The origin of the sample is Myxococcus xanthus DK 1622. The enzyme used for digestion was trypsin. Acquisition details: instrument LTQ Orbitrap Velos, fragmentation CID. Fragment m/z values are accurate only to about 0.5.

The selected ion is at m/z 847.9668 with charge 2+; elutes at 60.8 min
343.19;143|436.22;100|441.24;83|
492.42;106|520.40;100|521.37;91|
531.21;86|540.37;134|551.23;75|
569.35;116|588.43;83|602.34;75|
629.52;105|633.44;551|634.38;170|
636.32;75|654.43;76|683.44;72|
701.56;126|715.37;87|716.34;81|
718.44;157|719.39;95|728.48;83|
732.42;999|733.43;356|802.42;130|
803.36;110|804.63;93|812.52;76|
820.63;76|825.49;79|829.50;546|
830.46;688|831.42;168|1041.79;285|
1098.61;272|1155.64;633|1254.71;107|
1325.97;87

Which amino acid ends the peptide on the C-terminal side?
Lysine, written K.

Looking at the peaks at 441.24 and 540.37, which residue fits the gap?
Measured gap 99.13 versus residue mass 99.07: a match to valine (V).

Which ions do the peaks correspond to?
y6 (531.21); y7 (602.34); y8 (715.37); y9 (802.42); y12 (1041.79); y13 (1098.61); y14 (1155.64); y15 (1254.71); y19^2 (812.52); b5 (441.24); b6 (540.37); b8 (654.43); y17-H2O^2 (718.44); b8-H2O (636.32); a7 (569.35)

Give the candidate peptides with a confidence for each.
AVAQAVGGPAASLAGAAANK (high, 99%)

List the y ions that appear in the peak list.
y6, y7, y8, y9, y12, y13, y14, y15 and y19.